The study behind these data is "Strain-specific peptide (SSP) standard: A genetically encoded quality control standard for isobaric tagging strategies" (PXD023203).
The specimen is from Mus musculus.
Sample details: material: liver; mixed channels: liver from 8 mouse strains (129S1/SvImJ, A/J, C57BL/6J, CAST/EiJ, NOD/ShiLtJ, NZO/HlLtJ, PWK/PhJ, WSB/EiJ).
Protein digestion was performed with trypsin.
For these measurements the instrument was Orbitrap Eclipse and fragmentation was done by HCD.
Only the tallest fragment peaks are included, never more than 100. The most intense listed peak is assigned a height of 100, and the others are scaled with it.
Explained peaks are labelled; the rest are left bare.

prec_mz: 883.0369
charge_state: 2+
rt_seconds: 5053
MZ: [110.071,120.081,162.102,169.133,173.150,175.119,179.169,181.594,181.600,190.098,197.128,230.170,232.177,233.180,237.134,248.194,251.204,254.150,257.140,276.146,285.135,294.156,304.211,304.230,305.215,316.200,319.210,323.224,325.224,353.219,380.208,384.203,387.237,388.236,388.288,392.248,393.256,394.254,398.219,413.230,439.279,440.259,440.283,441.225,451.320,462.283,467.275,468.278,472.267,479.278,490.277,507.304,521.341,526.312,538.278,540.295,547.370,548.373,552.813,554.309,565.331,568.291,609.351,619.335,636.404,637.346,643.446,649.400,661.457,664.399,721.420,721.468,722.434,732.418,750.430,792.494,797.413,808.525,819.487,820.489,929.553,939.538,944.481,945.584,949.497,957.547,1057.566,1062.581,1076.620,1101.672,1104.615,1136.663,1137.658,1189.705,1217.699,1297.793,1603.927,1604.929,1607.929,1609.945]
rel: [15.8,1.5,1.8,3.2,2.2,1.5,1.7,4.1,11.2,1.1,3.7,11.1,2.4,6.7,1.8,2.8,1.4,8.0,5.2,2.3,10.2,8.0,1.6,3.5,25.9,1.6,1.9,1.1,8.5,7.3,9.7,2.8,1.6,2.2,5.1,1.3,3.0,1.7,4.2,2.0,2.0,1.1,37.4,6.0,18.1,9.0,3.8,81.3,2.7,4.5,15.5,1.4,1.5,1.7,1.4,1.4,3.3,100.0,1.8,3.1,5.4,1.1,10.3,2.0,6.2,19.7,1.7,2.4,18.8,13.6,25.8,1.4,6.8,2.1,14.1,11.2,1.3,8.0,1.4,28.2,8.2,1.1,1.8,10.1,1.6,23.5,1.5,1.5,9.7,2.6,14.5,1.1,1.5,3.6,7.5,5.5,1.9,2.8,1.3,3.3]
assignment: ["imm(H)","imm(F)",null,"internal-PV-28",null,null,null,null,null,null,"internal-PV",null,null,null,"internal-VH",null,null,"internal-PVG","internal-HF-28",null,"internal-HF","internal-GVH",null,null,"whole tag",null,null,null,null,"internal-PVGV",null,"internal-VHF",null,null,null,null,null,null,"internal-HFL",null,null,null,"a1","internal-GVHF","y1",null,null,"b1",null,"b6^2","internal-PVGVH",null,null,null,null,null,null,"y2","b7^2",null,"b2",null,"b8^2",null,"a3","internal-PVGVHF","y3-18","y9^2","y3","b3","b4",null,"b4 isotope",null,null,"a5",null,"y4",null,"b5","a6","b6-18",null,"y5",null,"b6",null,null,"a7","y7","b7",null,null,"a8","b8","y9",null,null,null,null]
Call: (+304.21)-YPVGVHFLPK(+304.21) - almost certain
Elemental formula: C74[13C]14H135N15[15N]4O18 | Monoisotopic mass: 1764.0584 Da | Error: +0.5 ppm | Explained intensity: 78% | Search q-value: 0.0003 | Neutral mass: 1764.059 Da